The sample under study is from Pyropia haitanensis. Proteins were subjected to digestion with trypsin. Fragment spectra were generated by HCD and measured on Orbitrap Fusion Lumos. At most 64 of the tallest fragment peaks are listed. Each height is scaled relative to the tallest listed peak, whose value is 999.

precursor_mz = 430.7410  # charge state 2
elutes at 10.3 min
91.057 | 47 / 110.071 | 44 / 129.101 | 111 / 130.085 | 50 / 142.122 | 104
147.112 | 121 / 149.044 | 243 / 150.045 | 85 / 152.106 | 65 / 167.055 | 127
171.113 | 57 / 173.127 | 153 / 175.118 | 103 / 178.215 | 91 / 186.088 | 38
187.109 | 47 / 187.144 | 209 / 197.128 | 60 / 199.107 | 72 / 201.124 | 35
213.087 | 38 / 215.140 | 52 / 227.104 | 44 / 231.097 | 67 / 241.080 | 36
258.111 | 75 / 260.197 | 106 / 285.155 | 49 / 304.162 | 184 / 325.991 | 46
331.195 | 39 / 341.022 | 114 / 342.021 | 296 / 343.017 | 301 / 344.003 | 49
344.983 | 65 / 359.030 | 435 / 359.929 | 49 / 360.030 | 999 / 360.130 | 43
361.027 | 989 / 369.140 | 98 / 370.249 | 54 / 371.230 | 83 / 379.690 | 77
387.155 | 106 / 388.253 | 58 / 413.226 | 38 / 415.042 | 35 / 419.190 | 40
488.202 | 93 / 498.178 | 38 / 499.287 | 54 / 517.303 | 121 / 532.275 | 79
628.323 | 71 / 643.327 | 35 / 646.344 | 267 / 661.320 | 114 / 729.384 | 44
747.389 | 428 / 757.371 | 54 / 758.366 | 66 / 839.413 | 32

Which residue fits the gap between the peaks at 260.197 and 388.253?
Observed 128.056, residue mass 128.059, matched to glutamine (Q).

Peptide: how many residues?
The peptide is 7 residues long.

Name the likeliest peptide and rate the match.
LTEEQIK
Probability correct: 99%

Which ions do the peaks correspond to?
129.101 [y1-H2O], 130.085 [y1-NH3], 147.112 [y1], 187.144 [a2], 197.128 [b2-H2O], 215.140 [b2], 260.197 [y2], 369.140 [int EEQ-H2O], 371.230 [y3-NH3], 387.155 [int EEQ], 388.253 [y3], 488.202 [int TEEQ], 499.287 [y4-H2O], 517.303 [y4], 628.323 [y5-H2O], 646.344 [y5], 729.384 [y6-H2O], 747.389 [y6]
Probable second peptide in the scan: TPELDER [z=2] - 175.118 [y1], 199.107 [b2], 304.162 [y2], 419.190 [y3], 532.275 [y4], 661.320 [y5], 758.366 [y6]